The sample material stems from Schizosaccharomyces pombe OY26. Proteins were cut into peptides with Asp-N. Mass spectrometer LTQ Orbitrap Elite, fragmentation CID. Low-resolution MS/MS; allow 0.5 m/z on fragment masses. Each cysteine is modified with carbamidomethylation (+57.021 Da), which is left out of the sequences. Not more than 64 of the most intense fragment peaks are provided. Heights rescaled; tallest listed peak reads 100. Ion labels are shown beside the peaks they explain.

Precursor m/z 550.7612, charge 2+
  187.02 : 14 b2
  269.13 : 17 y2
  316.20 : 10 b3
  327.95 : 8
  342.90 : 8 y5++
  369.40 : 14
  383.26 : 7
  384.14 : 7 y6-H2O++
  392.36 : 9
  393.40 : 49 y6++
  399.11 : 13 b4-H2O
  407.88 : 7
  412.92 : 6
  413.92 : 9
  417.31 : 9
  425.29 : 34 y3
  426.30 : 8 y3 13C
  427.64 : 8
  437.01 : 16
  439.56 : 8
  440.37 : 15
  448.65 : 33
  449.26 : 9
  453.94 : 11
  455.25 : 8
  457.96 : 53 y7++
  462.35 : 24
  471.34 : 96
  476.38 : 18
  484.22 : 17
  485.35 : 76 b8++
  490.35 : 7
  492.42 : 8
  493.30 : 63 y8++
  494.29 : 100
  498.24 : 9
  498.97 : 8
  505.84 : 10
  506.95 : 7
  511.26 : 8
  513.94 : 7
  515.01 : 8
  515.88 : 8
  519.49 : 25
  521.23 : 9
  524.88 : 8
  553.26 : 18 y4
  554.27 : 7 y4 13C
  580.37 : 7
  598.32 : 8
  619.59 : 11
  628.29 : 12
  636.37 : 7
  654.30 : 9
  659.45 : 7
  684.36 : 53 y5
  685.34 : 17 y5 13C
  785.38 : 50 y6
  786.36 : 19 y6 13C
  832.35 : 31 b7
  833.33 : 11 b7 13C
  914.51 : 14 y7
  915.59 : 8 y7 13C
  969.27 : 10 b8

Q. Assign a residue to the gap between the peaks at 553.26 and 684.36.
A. It works out to 131.10, which fits methionine (M) (residue mass 131.04).

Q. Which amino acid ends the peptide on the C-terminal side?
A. L/I, that is, leucine or isoleucine.

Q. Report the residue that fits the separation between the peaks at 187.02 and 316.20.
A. The two peaks differ by 129.18; this matches glutamate (E), residue mass 129.04.

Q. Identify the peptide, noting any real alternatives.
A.
- DAETMQRHL: very strong, 99%